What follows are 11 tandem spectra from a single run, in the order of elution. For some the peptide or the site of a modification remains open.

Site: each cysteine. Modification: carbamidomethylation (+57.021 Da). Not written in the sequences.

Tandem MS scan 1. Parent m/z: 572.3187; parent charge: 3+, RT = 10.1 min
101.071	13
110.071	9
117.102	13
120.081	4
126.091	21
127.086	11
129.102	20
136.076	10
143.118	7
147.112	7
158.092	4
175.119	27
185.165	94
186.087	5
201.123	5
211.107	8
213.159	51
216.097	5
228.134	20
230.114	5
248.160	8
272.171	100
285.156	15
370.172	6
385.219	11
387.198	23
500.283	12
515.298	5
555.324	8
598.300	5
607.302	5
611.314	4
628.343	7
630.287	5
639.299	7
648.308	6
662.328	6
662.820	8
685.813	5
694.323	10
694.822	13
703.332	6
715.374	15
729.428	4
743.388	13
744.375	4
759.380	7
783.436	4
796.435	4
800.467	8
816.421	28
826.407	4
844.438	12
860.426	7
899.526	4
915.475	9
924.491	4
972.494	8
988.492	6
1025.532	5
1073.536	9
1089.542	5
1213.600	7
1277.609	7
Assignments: 175.119 = y1; 387.198 = y3; 500.283 = y4; 628.343 = y5; 715.374 = y6; 816.421 = y7; 729.428 = b6; 800.467 = b7; 899.526 = b8; 158.092 = y1-NH3; 370.172 = y3-NH3; 611.314 = y5-NH3; 783.436 = b7-NH3; 101.071 = Imm-Q
Match: KISK[Carbamyl]TQAVTSQIPDR, favoured, 80% / K[Carbamyl]ISKTQAVTSQIPDR, outside chance, 5%
Same sequence; the site is what is uncertain.

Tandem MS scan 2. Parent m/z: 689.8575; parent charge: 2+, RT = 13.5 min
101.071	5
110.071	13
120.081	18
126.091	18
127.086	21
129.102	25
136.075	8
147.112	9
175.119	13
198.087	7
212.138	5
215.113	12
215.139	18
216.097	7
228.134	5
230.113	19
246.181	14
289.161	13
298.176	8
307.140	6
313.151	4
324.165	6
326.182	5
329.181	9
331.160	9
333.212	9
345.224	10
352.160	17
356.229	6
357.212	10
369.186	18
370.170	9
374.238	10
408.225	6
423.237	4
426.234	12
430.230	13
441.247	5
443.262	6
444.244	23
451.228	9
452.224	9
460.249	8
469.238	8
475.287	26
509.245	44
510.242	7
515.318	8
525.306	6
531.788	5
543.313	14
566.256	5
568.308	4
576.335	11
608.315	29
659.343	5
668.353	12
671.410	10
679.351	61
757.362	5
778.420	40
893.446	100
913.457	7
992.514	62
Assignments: 175.119 = y1; 289.161 = y3; 452.224 = y4; 509.245 = y5; 608.315 = y6; 679.351 = y7; 778.420 = y8; 893.446 = y9; 992.514 = y10; 216.097 = b3; 215.113 = y2-NH3; 198.087 = b3-H2O; 426.234 = b9-H2O²⁺; 228.134 = internal AVG; 329.181 = internal GTK[Acetyl]; 126.091 = Imm-K(ac)-NH3; 136.075 = Imm-Y
Match: GGTK[Acetyl]VDVAVGYGGR isolated at M+1, probable, 90%
Modified residues: acetylation on K4
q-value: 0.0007
Stretches of unproven order: G1-T3

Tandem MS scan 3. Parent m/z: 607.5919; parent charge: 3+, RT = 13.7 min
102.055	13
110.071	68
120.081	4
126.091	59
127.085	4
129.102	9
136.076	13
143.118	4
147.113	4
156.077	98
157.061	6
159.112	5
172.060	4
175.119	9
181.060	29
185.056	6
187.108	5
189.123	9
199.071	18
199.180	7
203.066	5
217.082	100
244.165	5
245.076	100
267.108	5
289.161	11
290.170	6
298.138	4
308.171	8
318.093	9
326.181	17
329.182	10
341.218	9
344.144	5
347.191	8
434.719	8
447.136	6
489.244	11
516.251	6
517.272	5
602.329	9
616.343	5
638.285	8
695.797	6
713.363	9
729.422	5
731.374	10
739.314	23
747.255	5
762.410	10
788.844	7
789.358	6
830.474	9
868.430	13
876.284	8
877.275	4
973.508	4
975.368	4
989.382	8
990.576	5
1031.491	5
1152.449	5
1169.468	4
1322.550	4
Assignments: 156.077 = y1; 326.181 = y2; 489.244 = y3; 602.329 = y4; 731.374 = y5; 868.430 = y6; 434.719 = y6²⁺; 1031.491 = y7; 516.251 = y7²⁺; 638.285 = y9²⁺; 695.797 = y10²⁺; 739.314 = y11²⁺; 788.844 = y12²⁺; 245.076 = b2; 344.144 = b3; 308.171 = y2-H2O; 713.363 = y5-H2O; 217.082 = a2; 159.112 = internal VS-CO; 185.056 = internal SD-H2O; 187.108 = internal VS; 203.066 = internal SD; 267.108 = internal HE; 318.093 = internal SDD; 447.136 = internal SDDE; 102.055 = Imm-E; 110.071 = Imm-H; 126.091 = Imm-K(ac)-NH3; 136.076 = Imm-Y; 143.118 = Imm-K(ac)
Match: DEVSDDEYHELYK[Acetyl]H, secure, 99%
Modified residues: acetylation on K13
Error: +0.1 ppm
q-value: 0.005
Termini: one end was not made by the enzyme
Stretches of unproven order: D1-E2, D6-E7

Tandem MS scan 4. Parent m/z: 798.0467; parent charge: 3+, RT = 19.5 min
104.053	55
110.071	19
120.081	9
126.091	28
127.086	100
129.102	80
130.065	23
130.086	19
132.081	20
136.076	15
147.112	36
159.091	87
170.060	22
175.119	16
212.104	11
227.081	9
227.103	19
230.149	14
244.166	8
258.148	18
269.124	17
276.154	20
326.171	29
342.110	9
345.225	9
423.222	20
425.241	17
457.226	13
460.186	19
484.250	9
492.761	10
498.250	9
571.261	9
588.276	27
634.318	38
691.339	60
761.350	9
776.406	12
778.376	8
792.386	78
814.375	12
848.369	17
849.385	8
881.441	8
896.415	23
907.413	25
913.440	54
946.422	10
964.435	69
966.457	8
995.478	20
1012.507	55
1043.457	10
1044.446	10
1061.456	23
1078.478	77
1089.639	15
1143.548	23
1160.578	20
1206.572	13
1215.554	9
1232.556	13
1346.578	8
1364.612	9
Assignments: 147.112 = y1; 276.154 = y2; 423.222 = y3; 634.318 = y5; 691.339 = y6; 792.386 = y7; 907.413 = y8; 964.435 = y9; 1078.478 = y10; 460.186 = b4; 588.276 = b5; 814.375 = b7; 913.440 = b8; 457.226 = b8²⁺; 1012.507 = b9; 1143.548 = b10; 129.102 = y1-H2O; 130.086 = y1-NH3; 946.422 = y9-H2O; 1061.456 = y10-NH3; 896.415 = b8-NH3; 995.478 = b9-NH3; 212.104 = internal PN; 227.103 = internal PE; 230.149 = internal TK; 269.124 = internal GPN; 326.171 = internal PEV; 425.241 = internal PEVV; 104.053 = Imm-M; 120.081 = Imm-F; 126.091 = Imm-K(ac)-NH3; 159.091 = Imm-W
Match: WGDTKPEVVMK[Acetyl]NGDTGPNFEK isolated at M+1, secure, 99%
Modified residues: acetylation on K11
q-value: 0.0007
Stretches of unproven order: W1-T4, P6-E7, P17-N18

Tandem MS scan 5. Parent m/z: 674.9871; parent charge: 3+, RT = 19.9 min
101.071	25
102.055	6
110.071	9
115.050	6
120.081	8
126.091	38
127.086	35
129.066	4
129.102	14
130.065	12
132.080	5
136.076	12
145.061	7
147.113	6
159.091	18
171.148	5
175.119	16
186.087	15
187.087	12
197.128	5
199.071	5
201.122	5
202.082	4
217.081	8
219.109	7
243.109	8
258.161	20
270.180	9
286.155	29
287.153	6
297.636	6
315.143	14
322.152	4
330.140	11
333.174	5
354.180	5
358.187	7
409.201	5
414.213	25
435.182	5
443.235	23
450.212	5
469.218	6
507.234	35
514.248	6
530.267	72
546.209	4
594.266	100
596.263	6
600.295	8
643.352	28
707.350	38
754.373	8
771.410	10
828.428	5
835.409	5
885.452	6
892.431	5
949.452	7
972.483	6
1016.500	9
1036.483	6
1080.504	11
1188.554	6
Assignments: 175.119 = y1; 322.152 = y2; 450.212 = y3; 507.234 = y4; 594.266 = y5; 297.636 = y5²⁺; 707.350 = y6; 354.180 = y6²⁺; 835.409 = y7; 892.431 = y8; 949.452 = y9; 1036.483 = y10; 286.155 = b2; 414.213 = b3; 600.295 = b4; 443.235 = y4-CH4SO; 530.267 = y5-CH4SO; 643.352 = y6-CH4SO; 771.410 = y7-CH4SO; 409.201 = y7-H2O²⁺; 828.428 = y8-CH4SO; 885.452 = y9-CH4SO; 972.483 = y10-CH4SO; 1188.554 = y12-CH4SO; 258.161 = a2; 202.082 = internal SGG; 243.109 = internal GGQ; 330.140 = internal SGGQ; 101.071 = Imm-Q; 102.055 = Imm-E; 126.091 = Imm-K(ac)-NH3; 159.091 = Imm-W
Match: VWQWK[Acetyl]SESGGQISGQM[Oxidation]R isolated at M+1, secure, 99%
Modified residues: acetylation on K5 and oxidation on M16
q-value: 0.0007
Stretches of unproven order: V1-W2, K5-E7

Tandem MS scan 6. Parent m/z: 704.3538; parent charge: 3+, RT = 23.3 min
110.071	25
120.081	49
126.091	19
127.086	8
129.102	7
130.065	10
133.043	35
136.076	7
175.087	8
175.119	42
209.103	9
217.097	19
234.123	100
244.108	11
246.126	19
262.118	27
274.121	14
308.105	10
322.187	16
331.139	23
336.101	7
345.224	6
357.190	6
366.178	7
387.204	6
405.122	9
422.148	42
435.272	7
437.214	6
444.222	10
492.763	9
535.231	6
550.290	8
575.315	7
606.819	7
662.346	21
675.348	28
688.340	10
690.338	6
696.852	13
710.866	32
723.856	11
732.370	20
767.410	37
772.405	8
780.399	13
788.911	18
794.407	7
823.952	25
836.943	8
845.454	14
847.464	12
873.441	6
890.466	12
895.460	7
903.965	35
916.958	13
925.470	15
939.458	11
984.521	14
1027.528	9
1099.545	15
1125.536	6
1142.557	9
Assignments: none made
Match: no peptide assigned

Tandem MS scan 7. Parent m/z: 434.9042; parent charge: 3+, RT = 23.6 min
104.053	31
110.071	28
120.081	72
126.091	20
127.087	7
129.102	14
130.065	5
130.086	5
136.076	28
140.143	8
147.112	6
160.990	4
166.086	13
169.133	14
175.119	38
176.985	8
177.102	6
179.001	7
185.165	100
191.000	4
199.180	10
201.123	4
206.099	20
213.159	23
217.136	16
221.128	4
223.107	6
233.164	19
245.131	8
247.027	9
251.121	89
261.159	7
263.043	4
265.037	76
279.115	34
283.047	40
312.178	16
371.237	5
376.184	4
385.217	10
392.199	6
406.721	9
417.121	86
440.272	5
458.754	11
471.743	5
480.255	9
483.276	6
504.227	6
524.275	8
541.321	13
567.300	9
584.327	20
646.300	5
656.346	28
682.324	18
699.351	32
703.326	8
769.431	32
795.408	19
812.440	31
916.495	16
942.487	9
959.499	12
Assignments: 175.119 = y1; 312.178 = y2; 483.276 = y3; 584.327 = y4; 699.351 = y5; 812.440 = y6; 406.721 = y6²⁺; 959.499 = y7; 480.255 = y7²⁺; 213.159 = b2; 567.300 = y4-NH3; 682.324 = y5-NH3; 795.408 = y6-NH3; 942.487 = y7-NH3; 471.743 = y7-NH3²⁺; 185.165 = a2; 376.184 = internal FLD; 392.199 = internal IMF; 104.053 = Imm-M; 110.071 = Imm-H; 120.081 = Imm-F
Match: VIMFLDTK[Carbamyl]HR, probable, 90%
Modified residues: carbamylation on K8
Error: -0.5 ppm
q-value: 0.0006
Stretches of unproven order: V1-I2

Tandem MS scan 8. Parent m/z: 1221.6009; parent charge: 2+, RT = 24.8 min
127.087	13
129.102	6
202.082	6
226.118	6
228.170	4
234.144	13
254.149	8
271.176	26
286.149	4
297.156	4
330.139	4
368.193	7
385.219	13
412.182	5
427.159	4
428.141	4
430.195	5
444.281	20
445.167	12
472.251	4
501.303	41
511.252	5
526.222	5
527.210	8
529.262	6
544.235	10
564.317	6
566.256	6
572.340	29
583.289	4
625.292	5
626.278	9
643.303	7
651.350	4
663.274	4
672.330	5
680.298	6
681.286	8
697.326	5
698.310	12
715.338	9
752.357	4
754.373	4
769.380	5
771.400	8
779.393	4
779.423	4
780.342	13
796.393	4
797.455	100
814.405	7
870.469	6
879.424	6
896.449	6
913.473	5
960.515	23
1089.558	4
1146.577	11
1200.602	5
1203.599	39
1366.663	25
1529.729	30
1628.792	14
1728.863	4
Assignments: 234.144 = y2; 444.281 = y4; 501.303 = y5; 572.340 = y6; 797.455 = y8; 960.515 = y9; 1089.558 = y10; 1146.577 = y11; 1203.599 = y12; 1366.663 = y13; 1529.729 = y14; 1628.792 = y15; 271.176 = b2; 385.219 = b3; 472.251 = b4; 715.338 = b7; 814.405 = b8; 913.473 = b9; 129.102 = y1-H2O; 254.149 = b2-NH3; 368.193 = b3-NH3; 583.289 = b6-NH3; 697.326 = b7-H2O; 698.310 = b7-NH3; 796.393 = b8-H2O; 896.449 = b9-NH3; 202.082 = internal NS; 226.118 = internal PQ; 286.149 = internal K[Carbamyl]N; 297.156 = internal PQA; 330.139 = internal NSGA; 564.317 = internal PQAGPL
Match: VK[Carbamyl]NSGADVVYYGGEYPQAGPLSK, probable, 90%
Modified residues: carbamylation on K2
Error: +0.4 ppm
Stretches of unproven order: V1-K2, G5-D7, P16-Q17, P20-L21, S22-K23

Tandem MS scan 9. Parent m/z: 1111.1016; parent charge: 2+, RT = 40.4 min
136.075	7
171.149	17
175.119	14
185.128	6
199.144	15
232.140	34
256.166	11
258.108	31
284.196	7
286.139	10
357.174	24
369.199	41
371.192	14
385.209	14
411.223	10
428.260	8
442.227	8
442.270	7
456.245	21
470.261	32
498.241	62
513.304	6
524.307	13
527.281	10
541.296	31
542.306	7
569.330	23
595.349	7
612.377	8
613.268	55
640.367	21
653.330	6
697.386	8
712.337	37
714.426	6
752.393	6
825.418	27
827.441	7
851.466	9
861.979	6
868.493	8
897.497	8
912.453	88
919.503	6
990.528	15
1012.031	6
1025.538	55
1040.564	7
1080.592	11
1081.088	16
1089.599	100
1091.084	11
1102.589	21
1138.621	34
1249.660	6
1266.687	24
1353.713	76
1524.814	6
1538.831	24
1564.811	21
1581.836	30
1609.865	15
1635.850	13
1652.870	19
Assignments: 175.119 = y1; 232.140 = y2; 369.199 = y3; 498.241 = y4; 613.268 = y5; 712.337 = y6; 825.418 = y7; 912.453 = y8; 1025.538 = y9; 1138.621 = y10; 1266.687 = y11; 1353.713 = y12; 1524.814 = y13; 1581.836 = y14; 1652.870 = y15; 1012.031 = y19²⁺; 199.144 = b2; 256.166 = b3; 385.209 = b4; 456.245 = b5; 569.330 = b6; 640.367 = b7; 697.386 = b8; 868.493 = b9; 1249.660 = y11-NH3; 1564.811 = y14-NH3; 1635.850 = y15-NH3; 851.466 = b9-NH3; 171.149 = a2; 1102.589 = prec-NH3²⁺; 185.128 = internal AL; 258.108 = internal GEA; 286.139 = internal VGE; 357.174 = internal VGEA; 371.192 = internal GEAL; 442.270 = internal SQLL
Match: VVGEALAGK[Carbamyl]SQLLSLVDEHGR, probable, 90%
Modified residues: carbamylation on K9
Error: +1.1 ppm
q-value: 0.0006
Stretches of unproven order: none

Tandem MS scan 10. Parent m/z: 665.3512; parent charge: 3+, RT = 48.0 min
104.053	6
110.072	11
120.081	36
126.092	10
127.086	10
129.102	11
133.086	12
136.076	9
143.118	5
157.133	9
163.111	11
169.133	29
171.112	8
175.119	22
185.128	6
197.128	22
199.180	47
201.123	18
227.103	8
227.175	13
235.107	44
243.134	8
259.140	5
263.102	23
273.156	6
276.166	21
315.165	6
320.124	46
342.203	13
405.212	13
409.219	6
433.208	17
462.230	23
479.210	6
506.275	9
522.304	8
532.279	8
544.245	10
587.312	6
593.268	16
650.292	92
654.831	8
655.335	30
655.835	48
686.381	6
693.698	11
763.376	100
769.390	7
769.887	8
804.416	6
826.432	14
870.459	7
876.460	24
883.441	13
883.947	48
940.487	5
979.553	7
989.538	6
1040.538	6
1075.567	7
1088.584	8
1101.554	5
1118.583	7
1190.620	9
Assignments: 175.119 = y1; 276.166 = y2; 405.212 = y3; 462.230 = y4; 593.268 = y5; 650.292 = y6; 763.376 = y7; 876.460 = y8; 989.538 = y9; 1190.620 = y11; 263.102 = b2; 320.124 = b3; 433.208 = b4; 532.279 = b5; 259.140 = y2-NH3; 235.107 = a2; 171.112 = internal GL; 199.180 = internal LI-CO; 201.123 = internal VT; 227.175 = internal LI; 315.165 = internal SNL; 104.053 = Imm-M; 120.081 = Imm-F; 126.092 = Imm-K(ac)-NH3; 143.118 = Imm-K(ac)
Match: DFGLVTK[Acetyl]SNLILGMGETR isolated at M+1, probable, 95%
Modified residues: acetylation on K7
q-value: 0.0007
Stretches of unproven order: D1-F2, T6-K7, S8-N9

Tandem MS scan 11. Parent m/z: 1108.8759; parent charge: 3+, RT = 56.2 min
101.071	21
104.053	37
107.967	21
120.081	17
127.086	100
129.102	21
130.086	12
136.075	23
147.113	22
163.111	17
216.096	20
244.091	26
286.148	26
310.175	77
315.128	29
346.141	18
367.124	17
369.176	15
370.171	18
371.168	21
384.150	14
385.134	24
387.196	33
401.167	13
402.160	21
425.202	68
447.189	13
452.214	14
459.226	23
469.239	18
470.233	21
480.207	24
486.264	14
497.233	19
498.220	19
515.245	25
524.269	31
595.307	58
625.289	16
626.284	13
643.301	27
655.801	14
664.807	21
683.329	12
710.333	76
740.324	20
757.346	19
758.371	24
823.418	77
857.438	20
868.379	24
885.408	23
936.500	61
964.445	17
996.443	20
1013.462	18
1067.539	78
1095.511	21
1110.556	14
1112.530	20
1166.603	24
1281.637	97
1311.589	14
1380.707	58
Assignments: 147.113 = y1; 310.175 = y2; 425.202 = y3; 524.269 = y4; 595.307 = y5; 710.333 = y6; 823.418 = y7; 936.500 = y8; 1067.539 = y9; 1166.603 = y10; 1281.637 = y11; 1380.707 = y12; 244.091 = b2; 315.128 = b3; 402.160 = b4; 515.245 = b5; 643.301 = b6; 757.346 = b7; 885.408 = b8; 1013.462 = b9; 1112.530 = b10; 129.102 = y1-H2O; 130.086 = y1-NH3; 384.150 = b4-H2O; 385.134 = b4-NH3; 497.233 = b5-H2O; 498.220 = b5-NH3; 625.289 = b6-H2O; 740.324 = b7-NH3; 868.379 = b8-NH3; 996.443 = b9-NH3; 1095.511 = b10-NH3; 1311.589 = b12-NH3; 101.071 = a1; 216.096 = a2; 346.141 = internal DVM; 371.168 = internal QNQ; 401.167 = internal DAVD; 447.189 = internal VDTM; 459.226 = internal DVMI; 470.233 = internal NQQV; 104.053 = Imm-M; 136.075 = Imm-Y
Match: QDASLQNQQVDTMVTNK[Acetyl]VDVMIIDAVDYK isolated at M+1, secure, 98%
Modified residues: acetylation on K17
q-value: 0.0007
Stretches of unproven order: Q1-D2, D11-K17

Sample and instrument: The sample comes from Streptomyces coelicolor. The sample: strain: M145; material: mycelium cells; medium: TSB with 50 mM glucose; time: log phase, 2 days. The proteins underwent trypsin digestion. Data were collected with HCD fragmentation on Q Exactive HF-X.